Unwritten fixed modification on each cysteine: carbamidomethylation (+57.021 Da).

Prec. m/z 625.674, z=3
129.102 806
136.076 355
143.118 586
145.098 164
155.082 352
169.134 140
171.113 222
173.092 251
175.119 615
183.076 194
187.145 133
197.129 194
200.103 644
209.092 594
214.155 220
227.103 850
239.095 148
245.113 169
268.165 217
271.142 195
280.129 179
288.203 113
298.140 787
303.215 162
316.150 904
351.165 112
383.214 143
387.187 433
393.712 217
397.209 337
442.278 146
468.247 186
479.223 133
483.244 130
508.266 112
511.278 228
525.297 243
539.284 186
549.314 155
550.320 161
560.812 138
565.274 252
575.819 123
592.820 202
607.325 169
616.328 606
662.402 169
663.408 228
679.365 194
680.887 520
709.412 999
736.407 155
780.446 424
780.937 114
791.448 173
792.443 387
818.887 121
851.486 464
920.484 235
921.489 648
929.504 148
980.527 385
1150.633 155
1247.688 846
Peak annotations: {"175.119": "y(1)", "383.214": "y(3)", "709.412": "y(6)", "780.446": "y(7)", "851.486": "y(8)", "980.527": "y(9)", "1150.633": "y(11)", "575.819": "y(11)(2+)", "1247.688": "y(12)", "680.887": "y(13)(2+)", "245.113": "b(2)", "316.150": "b(3)", "387.187": "b(4)", "736.407": "y(14)-NH3(2+)", "227.103": "b(2)-H2O", "298.140": "b(3)-H2O", "268.165": "int. IPG", "271.142": "int. AAQ", "397.209": "int. PGLE", "468.247": "int. PGLEA", "539.284": "int. PGLEAA"}
Potential peptides: {"(+42.01)-TTAAQIPGLEAAPTKHAR": 0.99}
Formula: C81H135N25O26 | Calculated monoisotopic mass: 1874.0010 Da | Intensity explained: 46% | Cleavages seen: 12 of 17 | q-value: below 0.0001 | Protein: Phosphoenolpyruvate carboxykinase [GTP] (pckG, Q0RCJ7) | Neutral mass: 1874.000 Da | Order not fixed by the main ion series: T1-T2, G8-L9, P13-K15, H16-A17

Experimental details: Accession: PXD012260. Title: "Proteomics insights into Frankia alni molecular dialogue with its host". Taxon: Frankia alni ACN14a. The sample: strain: ACN14a. Proteolysis: trypsin. Run on Q Exactive.